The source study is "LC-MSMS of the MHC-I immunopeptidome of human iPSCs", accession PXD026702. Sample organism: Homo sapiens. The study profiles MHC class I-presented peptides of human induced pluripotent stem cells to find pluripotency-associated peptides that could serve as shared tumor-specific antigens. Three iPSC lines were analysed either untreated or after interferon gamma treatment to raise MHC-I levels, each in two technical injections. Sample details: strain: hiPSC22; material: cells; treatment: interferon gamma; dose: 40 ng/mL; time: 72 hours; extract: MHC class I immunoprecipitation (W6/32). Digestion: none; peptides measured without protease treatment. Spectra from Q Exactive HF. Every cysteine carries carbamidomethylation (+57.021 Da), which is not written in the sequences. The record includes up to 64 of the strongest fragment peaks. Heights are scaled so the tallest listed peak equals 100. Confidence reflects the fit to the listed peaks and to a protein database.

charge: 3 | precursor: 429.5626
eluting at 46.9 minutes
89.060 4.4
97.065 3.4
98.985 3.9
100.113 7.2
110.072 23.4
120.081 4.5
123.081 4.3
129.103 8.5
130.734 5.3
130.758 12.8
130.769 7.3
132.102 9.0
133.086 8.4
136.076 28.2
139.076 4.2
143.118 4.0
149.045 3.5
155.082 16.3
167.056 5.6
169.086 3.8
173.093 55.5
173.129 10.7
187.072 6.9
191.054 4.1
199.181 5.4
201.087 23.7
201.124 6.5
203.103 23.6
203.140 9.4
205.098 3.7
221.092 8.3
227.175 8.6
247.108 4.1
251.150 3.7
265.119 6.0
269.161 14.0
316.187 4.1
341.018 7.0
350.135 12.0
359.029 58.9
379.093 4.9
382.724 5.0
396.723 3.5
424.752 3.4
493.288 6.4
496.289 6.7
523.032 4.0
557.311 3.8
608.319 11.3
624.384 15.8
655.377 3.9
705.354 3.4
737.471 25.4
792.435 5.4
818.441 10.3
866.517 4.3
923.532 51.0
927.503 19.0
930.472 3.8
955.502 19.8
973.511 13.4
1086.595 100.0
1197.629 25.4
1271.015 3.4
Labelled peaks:
* 132.102 = y1
* 269.161 = y2
* 496.289 = y4
* 624.384 = y5
* 737.471 = y6
* 866.517 = y7
* 923.532 = y8
* 1086.595 = y9
* 608.319 = y10++
* 201.087 = b2
* 251.150 = y2-H2O
* 424.752 = y7-H2O++
* 1197.629 = y10-H2O
* 173.093 = a2
* 187.072 = int GE
* 221.092 = int YG
* 350.135 = int EYG
* 493.288 = int KNIH
* 110.072 = imm(H)
* 136.076 = imm(Y)
Suggested sequence: AEYGEIKNIHL (99%)
Elemental formula: C58H91N15O18
Calculated mass: 1285.6667 Da
Intensity explained: 54%
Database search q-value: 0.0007
Source protein: RNA-binding protein 8A (RBM8A, Q9Y5S9)
Species: Homo sapiens